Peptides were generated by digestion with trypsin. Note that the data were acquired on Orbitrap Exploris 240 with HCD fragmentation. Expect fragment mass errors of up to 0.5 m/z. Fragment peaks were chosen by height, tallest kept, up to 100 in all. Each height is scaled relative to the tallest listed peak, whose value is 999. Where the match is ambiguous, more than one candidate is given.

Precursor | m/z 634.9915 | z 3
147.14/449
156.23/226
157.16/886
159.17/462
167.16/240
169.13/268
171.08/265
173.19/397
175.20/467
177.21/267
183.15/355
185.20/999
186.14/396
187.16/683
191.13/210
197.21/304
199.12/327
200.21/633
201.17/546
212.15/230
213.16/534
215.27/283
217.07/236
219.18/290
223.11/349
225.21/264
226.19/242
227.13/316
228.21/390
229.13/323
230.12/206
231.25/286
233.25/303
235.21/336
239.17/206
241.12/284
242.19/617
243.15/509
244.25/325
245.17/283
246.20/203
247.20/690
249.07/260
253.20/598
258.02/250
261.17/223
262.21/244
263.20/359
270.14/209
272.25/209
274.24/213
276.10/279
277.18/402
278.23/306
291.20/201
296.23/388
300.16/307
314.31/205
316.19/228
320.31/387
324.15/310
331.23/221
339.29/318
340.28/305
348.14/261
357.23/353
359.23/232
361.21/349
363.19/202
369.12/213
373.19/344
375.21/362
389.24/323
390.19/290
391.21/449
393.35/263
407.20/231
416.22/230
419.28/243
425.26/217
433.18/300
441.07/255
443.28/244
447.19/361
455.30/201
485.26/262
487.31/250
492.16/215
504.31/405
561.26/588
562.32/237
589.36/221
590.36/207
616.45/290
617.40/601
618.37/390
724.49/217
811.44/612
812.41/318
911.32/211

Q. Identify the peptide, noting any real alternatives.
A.
1. IVVYNQEFVSYGETVR	99%

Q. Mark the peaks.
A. 157.16 is y1-H2O; 175.20 is y1; 185.20 is a2; 213.16 is b2; 274.24 is y2; 375.21 is y3; 487.31 is y4-NH3; 504.31 is y4; 561.26 is y5; 562.32 is y5 iso1; 589.36 is b5; 724.49 is y6; 811.44 is y7; 812.41 is y7 iso1